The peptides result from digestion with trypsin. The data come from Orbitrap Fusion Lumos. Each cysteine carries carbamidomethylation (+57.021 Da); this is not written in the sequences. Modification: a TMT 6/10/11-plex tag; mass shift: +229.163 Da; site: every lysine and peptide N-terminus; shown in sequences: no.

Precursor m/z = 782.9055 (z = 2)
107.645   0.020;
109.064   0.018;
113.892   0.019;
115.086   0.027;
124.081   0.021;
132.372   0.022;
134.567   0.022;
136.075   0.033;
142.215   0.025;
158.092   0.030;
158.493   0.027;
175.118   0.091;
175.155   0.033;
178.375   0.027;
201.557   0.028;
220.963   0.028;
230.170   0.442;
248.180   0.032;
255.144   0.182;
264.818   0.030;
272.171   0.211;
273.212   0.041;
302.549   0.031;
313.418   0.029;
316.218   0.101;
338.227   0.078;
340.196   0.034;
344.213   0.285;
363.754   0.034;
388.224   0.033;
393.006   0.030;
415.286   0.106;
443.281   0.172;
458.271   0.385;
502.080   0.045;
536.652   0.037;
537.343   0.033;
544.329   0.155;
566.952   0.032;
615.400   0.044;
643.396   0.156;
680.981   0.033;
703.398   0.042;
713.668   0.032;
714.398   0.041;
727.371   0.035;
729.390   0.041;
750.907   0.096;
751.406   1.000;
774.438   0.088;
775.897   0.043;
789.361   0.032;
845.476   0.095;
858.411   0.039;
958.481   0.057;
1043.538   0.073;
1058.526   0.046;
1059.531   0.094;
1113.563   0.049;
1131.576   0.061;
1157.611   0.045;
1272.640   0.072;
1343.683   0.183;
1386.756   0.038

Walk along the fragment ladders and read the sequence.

The precursor at m/z 782.9055 with charge 2+ has a neutral mass of 1563.796 Da.

y ladder, read from the C-terminal end, beginning with water plus a proton (19.018):
y1 175.118: +156.100 = R
y2 272.171: +97.053 = P
y4 458.271: +186.100 = a gap that fits S + V (order open)
Gap between the last y ion and the whole peptide (MH+): 1106.53 = residues left unassigned

For the b series, read from the N-terminus and start from a proton (1.007):
b1 344.213: +343.206 = N with the terminal +229.16
b2 443.281: +99.068 = V
b3 544.329: +101.048 = T
b4 643.396: +99.067 = V
b5 774.438: +131.042 = M
b6 845.476: +71.038 = A

b 845.476 plus y 458.271 differs from the neutral mass plus two protons by 262.06 = a gap that fits D + M(+15.99), or M + M (order open)

Together the steps give NVTVMA<262.06><186.100>PR, with each open stretch written as its mass.

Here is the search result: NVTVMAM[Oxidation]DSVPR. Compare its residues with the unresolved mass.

- M[Oxidation]D: calculated 262.062, observed 262.06
- SV: calculated 186.100, observed 186.100
Whole peptide: calculated 1563.795 Da, measured 1563.796.

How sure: almost certain
Ion assignments: 175.12 is y1, 272.17 is y2, 458.27 is y4, 344.21 is b1, 443.28 is b2, 544.33 is b3, 643.40 is b4, 774.44 is b5, 845.48 is b6, 158.09 is y1-NH3, 255.14 is y2-NH3, 727.37 is y7-CH4SO, 858.41 is y8-CH4SO, 1058.53 is y10-CH4SO, 1043.54 is b8-CH4SO, 316.22 is a1, 415.29 is a2, 615.40 is a4, 750.91 is p-CH4SO^2, 230.17 is cleaved tag